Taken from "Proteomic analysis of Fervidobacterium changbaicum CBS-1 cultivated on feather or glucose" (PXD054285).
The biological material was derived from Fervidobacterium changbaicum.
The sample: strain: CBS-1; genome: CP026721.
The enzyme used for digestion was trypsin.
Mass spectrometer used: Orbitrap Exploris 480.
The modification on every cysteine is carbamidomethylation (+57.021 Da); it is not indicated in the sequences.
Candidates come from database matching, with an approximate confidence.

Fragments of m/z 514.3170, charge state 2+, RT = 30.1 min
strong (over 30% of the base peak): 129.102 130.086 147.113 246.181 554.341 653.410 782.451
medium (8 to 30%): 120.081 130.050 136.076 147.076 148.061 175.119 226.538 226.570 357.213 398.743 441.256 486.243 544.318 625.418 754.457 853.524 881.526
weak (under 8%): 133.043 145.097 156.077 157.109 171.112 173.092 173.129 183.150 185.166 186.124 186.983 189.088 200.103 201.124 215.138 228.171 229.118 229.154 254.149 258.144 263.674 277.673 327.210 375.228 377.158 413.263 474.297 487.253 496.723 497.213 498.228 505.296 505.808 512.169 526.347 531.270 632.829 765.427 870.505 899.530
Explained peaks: 147.113 y1, 246.181 y2, 375.228 y3, 474.297 y4, 441.256 b4, 554.341 b5, 277.673 b5^2+, 653.410 b6, 327.210 b6^2+, 782.451 b7, 881.526 b8, 129.102 y1-H2O, 130.086 y1-NH3, 228.171 y2-H2O, 229.154 y2-NH3, 357.213 y3-H2O, 853.524 y8-H2O, 765.427 b7-NH3, 413.263 a4, 526.347 a5, 625.418 a6, 754.457 a7, 505.808 parent-NH3^2+, 201.124 int(VE-CO), 229.118 int(VE)
Peptide matches:
* RGNLIVEVK: 99%
Mods: none
Backbone bonds with an ion: 5 of 8
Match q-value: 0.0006
From protein: Chaperone protein DnaJ (dnaJ, A0ABX5QSP9)